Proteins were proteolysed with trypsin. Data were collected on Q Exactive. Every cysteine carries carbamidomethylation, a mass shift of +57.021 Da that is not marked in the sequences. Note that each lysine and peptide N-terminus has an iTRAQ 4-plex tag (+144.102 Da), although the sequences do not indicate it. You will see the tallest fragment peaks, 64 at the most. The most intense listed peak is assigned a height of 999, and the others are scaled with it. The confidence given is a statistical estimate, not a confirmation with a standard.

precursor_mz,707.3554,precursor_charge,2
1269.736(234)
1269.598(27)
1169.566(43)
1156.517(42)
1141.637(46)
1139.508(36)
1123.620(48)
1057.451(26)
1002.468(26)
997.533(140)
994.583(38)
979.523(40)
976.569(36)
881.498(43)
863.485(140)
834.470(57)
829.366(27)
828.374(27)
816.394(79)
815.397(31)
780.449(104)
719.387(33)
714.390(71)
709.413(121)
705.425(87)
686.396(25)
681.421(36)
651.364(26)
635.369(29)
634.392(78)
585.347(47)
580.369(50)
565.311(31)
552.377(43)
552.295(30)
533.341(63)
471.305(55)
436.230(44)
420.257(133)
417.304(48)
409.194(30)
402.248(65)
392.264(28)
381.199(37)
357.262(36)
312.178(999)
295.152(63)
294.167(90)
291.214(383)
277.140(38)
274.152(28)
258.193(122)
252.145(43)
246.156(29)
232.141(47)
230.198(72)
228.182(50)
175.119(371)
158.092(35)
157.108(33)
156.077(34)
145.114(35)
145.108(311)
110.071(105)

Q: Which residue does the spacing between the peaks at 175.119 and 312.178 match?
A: The step is 137.059; histidine (H) has residue mass 137.059 and matches it.

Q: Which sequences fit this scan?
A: IVNNEICN(deam)HR (99%)

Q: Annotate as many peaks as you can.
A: y1 175.12 | y2 312.18 | y6 829.37 | y8 1057.45 | y9 1156.52 | b1 258.19 | b2 357.26 | b3 471.31 | b4 585.35 | b5 714.39 | y1-H2O 157.11 | y1-NH3 158.09 | y2-H2O 294.17 | y2-NH3 295.15 | y3-H2O 409.19 | a1 230.20 | a5 686.40 | imm H 110.07 | cleaved tag 145.11

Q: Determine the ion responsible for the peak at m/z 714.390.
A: That's b5 at m/z 714.390, in other words the first 5 residues (IVNNE), charge 1+.

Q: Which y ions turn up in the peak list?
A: y1, y2, y6, y8 and y9.